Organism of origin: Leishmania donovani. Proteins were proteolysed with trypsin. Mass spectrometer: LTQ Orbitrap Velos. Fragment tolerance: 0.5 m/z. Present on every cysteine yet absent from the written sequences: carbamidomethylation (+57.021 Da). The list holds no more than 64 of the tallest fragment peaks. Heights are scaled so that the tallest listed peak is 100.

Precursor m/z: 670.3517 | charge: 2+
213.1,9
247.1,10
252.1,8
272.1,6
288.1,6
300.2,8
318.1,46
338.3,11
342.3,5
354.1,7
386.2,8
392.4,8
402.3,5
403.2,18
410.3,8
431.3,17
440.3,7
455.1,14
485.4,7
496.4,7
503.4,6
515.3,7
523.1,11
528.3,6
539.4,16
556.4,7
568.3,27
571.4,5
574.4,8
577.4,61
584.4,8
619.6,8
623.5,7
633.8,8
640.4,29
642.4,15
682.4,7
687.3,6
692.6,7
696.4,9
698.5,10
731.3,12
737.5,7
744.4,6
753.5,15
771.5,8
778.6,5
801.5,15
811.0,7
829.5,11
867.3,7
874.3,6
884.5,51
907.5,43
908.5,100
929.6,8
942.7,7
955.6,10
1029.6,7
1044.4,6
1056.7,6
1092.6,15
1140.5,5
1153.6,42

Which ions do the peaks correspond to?
392.4  y4
539.4  y5
640.4  y6
753.5  y7
884.5  y8
955.6  y9
1056.7  y10
1153.6  y11
577.4  y11++
801.5  b8
568.3  y11-H2O++
682.4  b7-H2O

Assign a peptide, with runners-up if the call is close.
SVPTAMLTFTGSK [0.99]

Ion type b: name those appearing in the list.
b8.

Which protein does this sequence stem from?
DNA polymerase (CGC20_23020, A0A3S7WQD2), residues 279 to 291.

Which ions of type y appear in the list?
y4, y5, y6, y7, y8, y9, y10 and y11.

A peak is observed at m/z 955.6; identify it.
You are looking at y9 at m/z 955.6, which corresponds to the last 9 residues (AMLTFTGSK), charge 1+.